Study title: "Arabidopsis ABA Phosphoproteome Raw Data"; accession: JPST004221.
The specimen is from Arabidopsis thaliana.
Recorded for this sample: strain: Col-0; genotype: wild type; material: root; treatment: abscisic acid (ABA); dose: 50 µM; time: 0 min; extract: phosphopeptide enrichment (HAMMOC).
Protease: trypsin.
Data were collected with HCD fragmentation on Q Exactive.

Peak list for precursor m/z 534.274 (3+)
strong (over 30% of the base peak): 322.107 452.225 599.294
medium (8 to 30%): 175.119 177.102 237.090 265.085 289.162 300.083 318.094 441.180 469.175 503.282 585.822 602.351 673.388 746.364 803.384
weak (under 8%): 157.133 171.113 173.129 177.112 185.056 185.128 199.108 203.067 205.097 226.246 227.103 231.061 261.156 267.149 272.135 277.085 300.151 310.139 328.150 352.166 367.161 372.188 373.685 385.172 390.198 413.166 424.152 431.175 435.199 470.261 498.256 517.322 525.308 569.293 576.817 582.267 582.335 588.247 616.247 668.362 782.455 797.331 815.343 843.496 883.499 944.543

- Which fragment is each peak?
  673.388 [y6]; 585.822 [y11(2+)]; 503.282 [y4]; 318.094 [b3]; 300.083 [b3-H2O]; 602.351 [y5]; 231.061 [b2]; 261.156 [y2]; 576.817 [y11-H2O(2+)]; 944.543 [y9]; 413.166 [b4-H2O]; 203.067 [a2]; 372.188 [y3-H2O]; 797.331 [b8-H2O]; 390.198 [y3]; 815.343 [b8]; 431.175 [b4]; 843.496 [y8]

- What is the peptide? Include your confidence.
  DDSIPETGIAVIENK 0.99